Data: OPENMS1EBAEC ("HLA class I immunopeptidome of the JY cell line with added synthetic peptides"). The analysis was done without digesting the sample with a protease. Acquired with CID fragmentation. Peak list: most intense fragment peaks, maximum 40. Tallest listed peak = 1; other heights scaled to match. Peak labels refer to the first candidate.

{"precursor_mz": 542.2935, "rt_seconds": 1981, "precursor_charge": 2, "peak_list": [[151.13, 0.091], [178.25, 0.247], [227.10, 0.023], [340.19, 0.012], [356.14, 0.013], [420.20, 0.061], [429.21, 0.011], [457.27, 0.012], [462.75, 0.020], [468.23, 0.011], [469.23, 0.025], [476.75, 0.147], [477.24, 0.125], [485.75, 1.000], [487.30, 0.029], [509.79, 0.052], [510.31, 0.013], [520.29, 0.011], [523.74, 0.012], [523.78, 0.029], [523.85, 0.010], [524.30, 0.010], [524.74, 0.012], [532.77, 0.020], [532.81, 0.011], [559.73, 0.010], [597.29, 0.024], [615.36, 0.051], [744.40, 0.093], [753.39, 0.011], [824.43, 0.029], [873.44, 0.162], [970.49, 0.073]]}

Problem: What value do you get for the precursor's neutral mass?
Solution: 1082.572 Da. Working: subtract the proton mass 1.00728 from the m/z, then multiply by 2.

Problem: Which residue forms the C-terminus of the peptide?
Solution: The residue is leucine or isoleucine (L/I).

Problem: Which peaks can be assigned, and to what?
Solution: 487.30 (y4), 615.36 (y5 +Q), 744.40 (y6 +E), 873.44 (y7 +E), 970.49 (y8 +P), 485.75 (y8^2), 340.19 (b3 +IPE), 469.23 (b4 +E), 597.29 (b5 +Q), 753.39 (b6 +R), 824.43 (b7 +A), 476.75 (b8^2 +Q), 477.24 (y8-NH3^2), 468.23 (b8-NH3^2), 227.10 (int(PE)), 356.14 (int(PEE))

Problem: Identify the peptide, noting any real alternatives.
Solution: IPEEQRAQL
Assignment confidence: 0.99

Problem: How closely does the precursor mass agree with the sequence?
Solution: The mass error is +0.4 ppm, as the calculated m/z is 542.2933.

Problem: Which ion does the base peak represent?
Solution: For m/z 485.75, the assignment is y8^2: the last 8 residues (PEEQRAQL), charge 2+.